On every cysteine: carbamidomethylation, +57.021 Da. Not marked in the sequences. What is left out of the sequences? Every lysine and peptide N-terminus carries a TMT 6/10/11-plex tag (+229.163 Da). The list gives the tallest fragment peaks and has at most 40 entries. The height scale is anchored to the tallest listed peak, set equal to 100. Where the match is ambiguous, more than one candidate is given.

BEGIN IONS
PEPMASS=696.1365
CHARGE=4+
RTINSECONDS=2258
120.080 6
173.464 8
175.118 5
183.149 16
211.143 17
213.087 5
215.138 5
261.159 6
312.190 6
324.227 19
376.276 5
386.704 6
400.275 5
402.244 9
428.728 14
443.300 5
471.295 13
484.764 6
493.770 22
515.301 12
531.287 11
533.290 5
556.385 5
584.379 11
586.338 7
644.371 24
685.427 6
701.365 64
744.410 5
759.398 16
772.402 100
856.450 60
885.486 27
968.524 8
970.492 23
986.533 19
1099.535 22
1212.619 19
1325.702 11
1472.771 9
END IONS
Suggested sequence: AVDADAITPILFLLENPDLEVQR - 99%
PTMs: only the fixed ones; Calculated monoisotopic mass: 2780.5163 Da; Precursor mass error: +0.2 ppm; Backbone bonds with an ion: 18 of 22; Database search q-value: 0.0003; Source protein: Vacuolar protein 8 (CTHT_0028960, G0S7V6); Organism: Chaetomium thermophilum; Order not fixed by the main ion series: A1-V2, P9-L11, V21-Q22
Marked peaks: 175.118 is y1 +R, 402.244 is y3 +VQ, 531.287 is y4 +E, 644.371 is y5 +L, 759.398 is y6 +D, 856.450 is y7 +P, 428.728 is y7²⁺, 970.492 is y8 +N, 1099.535 is y9 +E, 1212.619 is y10 +L, 1325.702 is y11 +L, 1472.771 is y12 +F, 400.275 is b2 +AV, 515.301 is b3 +D, 586.338 is b4 +A, 701.365 is b5 +D, 772.402 is b6 +A, 885.486 is b7 +I, 986.533 is b8 +T, 968.524 is b8-H2O, 744.410 is a6, 183.149 is internal PI-CO, 211.143 is internal PI, 213.087 is internal PD, 215.138 is internal IT, 261.159 is internal LF, 312.190 is internal ITP, 324.227 is internal PIL, 471.295 is internal PILF, 584.379 is internal PILFL, 120.080 is imm(F)

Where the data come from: Source organism: Thermochaetoides thermophila. The sample: strain: CGMCC 3.17990; material: mycelium; medium: CCM medium; time: 3 days growth; temperature: 30, 50 and 55 °C mixed in one TMT set; fraction: 18. The proteins underwent trypsin digestion. Fragmentation was carried out by HCD, with Q Exactive Plus as the instrument.